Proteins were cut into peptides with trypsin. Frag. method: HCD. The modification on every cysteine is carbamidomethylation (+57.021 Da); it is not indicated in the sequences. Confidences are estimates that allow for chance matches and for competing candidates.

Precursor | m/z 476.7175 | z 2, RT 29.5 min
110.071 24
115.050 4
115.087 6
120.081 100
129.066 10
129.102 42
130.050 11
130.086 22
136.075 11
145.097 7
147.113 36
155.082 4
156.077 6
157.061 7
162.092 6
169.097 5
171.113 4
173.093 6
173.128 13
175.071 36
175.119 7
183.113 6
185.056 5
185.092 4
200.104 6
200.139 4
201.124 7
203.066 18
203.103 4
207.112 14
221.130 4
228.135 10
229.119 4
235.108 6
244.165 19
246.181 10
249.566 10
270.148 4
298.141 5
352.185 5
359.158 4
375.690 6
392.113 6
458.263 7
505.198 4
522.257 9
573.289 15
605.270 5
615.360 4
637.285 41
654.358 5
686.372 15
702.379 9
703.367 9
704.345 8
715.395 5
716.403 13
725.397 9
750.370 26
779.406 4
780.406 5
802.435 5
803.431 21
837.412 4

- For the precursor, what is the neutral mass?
  The m/z less the proton mass (1.00728), all multiplied by 2, is 951.420 Da.

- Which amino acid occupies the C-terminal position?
  Lysine, K.

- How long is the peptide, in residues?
  Residue count: 8.

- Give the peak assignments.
  147.113 = y1; 246.181 = y2; 522.257 = y4; 637.285 = y5; 750.370 = y6; 375.690 = y6(2+); 203.066 = b2; 129.102 = y1-H2O; 130.086 = y1-NH3; 458.263 = y4-CH4SO; 573.289 = y5-CH4SO; 686.372 = y6-CH4SO; 185.056 = b2-H2O; 298.141 = b3-H2O; 175.071 = a2; 392.113 = int(DM(ox)E); 505.198 = int(LDM(ox)E)

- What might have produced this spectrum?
  DSLDM(ox)EVK
Chance of being right: 0.99

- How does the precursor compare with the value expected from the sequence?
  The mass error is -1.5 ppm, as the calculated m/z is 476.7182.